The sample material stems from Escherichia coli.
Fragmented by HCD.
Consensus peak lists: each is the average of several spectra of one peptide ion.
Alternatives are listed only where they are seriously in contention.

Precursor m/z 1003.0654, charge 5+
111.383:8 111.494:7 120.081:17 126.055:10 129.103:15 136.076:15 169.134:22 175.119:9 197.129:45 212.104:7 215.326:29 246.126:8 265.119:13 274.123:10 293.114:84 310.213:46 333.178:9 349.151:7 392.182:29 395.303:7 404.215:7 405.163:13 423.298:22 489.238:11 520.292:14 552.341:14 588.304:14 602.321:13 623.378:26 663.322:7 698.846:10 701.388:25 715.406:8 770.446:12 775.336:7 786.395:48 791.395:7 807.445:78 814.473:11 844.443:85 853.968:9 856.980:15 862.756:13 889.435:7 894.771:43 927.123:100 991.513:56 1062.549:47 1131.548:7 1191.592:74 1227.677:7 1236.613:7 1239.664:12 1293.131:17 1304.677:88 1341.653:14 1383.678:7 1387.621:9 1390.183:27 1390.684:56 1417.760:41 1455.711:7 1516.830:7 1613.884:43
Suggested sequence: QGYFKPN[Deamidated]GDESQESFC[Carbamidomethyl]IMIPPPNVTGSLHMGHAFQQTIMDTMIR
Match probability: 0.60
Other candidates: something else, 0.40
Fragment matches: 175.12 y(1) +R | 520.29 y(4) +TMI | 1236.61 y(10) | 1383.68 y(11) +F | 1293.13 y(23)++ | 1341.65 y(24)++ +P | 894.77 y(24)+++ | 1390.18 y(25)++ +P | 927.12 y(25)+++ | 349.15 b(3) +QGY | 120.08 Imm-F | 136.08 Imm-Y | 1390.68 y(25)++ isotope